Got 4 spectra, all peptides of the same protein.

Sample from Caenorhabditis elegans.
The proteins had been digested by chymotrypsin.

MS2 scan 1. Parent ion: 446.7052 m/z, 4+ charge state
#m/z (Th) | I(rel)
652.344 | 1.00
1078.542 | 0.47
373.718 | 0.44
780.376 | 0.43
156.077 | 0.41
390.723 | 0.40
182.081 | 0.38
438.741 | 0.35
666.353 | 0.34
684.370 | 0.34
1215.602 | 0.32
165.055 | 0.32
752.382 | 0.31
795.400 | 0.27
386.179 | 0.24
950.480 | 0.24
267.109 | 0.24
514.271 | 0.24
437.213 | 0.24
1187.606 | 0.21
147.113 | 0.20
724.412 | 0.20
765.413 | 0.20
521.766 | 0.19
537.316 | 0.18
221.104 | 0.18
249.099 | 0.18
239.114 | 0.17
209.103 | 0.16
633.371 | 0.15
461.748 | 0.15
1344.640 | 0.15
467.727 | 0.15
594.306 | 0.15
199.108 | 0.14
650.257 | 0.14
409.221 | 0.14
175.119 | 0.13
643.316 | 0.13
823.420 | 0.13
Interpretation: RNDKEHAVQHEEEY (almost certain)
Marked peaks: 182.081 y1, 386.179 b3, 437.213 int(EHAV), 514.271 b4, 643.316 b5, 752.382 a6, 780.376 b6, 950.480 b8, 1078.542 b9, 1187.606 a10, 1215.602 b10, 1344.640 b11

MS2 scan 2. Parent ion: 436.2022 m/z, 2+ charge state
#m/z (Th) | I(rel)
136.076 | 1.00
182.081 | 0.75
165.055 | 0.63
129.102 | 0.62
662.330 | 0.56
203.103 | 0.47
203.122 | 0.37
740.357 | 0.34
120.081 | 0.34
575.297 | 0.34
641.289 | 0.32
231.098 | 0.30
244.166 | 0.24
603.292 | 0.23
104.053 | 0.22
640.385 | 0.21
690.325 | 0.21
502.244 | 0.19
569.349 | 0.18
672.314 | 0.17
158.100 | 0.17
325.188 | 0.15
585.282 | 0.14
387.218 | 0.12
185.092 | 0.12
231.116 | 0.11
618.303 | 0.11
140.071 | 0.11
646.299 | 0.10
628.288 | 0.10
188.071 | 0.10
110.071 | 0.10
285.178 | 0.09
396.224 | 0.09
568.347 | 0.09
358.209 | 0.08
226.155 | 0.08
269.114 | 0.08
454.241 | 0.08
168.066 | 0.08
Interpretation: MVRDTSY (almost certain)
Marked peaks: 104.053 immonium M, 136.076 immonium Y, 182.081 y1, 203.122 a2, 231.116 b2, 269.114 y2, 387.218 b3, 502.244 b4, 575.297 a5, 585.282 b5-H2O, 603.292 b5, 641.289 y5, 662.330 a6, 672.314 b6-H2O, 690.325 b6, 740.357 y6

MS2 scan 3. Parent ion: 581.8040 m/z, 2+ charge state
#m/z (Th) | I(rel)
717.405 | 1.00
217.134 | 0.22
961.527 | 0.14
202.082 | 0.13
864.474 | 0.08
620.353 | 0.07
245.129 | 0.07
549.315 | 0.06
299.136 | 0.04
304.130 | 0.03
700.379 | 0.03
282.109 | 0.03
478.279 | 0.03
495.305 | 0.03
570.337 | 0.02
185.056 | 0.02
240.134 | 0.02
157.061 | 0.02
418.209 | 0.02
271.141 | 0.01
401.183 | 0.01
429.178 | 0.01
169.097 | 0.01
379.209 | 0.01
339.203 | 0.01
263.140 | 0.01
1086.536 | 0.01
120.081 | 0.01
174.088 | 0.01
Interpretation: SNPFPAAVRGF (almost certain)
Marked peaks: 120.081 immonium F, 169.097 int(PA), 174.088 a2, 185.056 b2-NH3, 202.082 b2, 217.134 int(PF-CO), 240.134 int(PAA), 245.129 int(PF), 271.141 a3, 282.109 b3-NH3, 299.136 b3, 339.203 int(PAAV), 379.209 y3, 429.178 b4-NH3, 478.279 y4, 495.305 int(PAAVR), 549.315 y5, 620.353 y6, 700.379 y7-NH3, 717.405 y7, 864.474 y8, 961.527 y9

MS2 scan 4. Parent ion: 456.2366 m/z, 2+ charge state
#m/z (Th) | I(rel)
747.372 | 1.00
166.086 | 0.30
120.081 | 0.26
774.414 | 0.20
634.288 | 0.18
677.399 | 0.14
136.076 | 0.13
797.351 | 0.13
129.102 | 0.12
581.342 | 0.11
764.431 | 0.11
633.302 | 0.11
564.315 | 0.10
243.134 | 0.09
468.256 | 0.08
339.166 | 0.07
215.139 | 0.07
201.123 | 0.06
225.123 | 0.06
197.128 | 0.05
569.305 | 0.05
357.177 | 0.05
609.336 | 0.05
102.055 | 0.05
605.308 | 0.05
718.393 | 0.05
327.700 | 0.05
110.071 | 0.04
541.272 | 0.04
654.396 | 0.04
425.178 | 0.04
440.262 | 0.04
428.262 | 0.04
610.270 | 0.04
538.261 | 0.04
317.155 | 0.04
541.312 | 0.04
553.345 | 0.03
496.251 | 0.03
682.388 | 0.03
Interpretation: M(+15.99)SLRELF (almost certain)
Marked peaks: 102.055 immonium E, 120.081 immonium F, 166.086 y1, 317.155 b5^2, 440.262 b4-CH4SO, 564.315 y4, 569.305 b5-CH4SO, 605.308 a5, 633.302 b5, 677.399 y5, 682.388 b6-CH4SO, 764.431 y6

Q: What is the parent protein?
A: Propionyl-CoA carboxylase beta chain, mitochondrial (pccb-1, Q20676).

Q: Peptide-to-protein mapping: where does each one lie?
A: MVRDTSY (212-218), MSLRELF (265-271), RNDKEHAVQHEEEY (470-483), SNPFPAAVRGF (488-498).

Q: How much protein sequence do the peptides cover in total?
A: Sequence coverage is 7% (39 of 536 residues).